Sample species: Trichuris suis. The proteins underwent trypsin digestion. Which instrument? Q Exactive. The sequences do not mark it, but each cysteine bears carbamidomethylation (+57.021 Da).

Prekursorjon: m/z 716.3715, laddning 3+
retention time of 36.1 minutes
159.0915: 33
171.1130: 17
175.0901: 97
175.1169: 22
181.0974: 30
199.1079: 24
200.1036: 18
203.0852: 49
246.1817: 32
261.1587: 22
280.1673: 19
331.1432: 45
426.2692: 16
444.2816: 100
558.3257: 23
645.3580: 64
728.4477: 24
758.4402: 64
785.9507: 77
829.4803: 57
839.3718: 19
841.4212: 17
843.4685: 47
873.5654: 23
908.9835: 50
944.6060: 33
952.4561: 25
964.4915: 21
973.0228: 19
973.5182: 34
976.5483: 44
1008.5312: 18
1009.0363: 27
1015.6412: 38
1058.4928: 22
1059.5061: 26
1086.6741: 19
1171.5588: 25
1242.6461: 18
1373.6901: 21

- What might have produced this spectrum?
  MAQMN[Deamidated]DRPIIFALSNPTVK
Reliability: 99%

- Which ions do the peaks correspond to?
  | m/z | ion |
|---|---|
| 171.1130 | internal PT-CO |
| 175.0901 | a(2) |
| 181.0974 | internal PT-H2O |
| 199.1079 | internal PT |
| 200.1036 | internal AQ |
| 203.0852 | b(2) |
| 246.1817 | y(2) |
| 261.1587 | internal IF |
| 331.1432 | b(3) |
| 426.2692 | y(4)-H2O |
| 444.2816 | y(4) |
| 558.3257 | y(5) |
| 645.3580 | y(6) |
| 728.4477 | y(13)^2+ |
| 758.4402 | y(7) |
| 785.9507 | y(14)^2+ |
| 829.4803 | y(8) |
| 843.4685 | y(15)^2+ |
| 908.9835 | y(16)^2+ |
| 964.4915 | y(17)-NH3^2+ |
| 973.0228 | y(17)^2+ |
| 973.5182 | y(17)^2+ M+1 |
| 976.5483 | y(9) |
| 1008.5312 | y(18)^2+ |
| 1009.0363 | y(18)^2+ M+1 |
| 1058.4928 | b(9) |
| 1171.5588 | b(10) |

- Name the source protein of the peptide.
  Malic enzyme (M514_03287, A0A085NL52), residues 423 to 441; it is shared, with other genes numbering 1.

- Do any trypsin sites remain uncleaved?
  No, none.

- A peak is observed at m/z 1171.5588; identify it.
  The ion b(10) accounts for m/z 1171.5588: the first 10 residues (MAQMNDRPII), charge 1+.

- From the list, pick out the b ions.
  b2, b3, b9 and b10.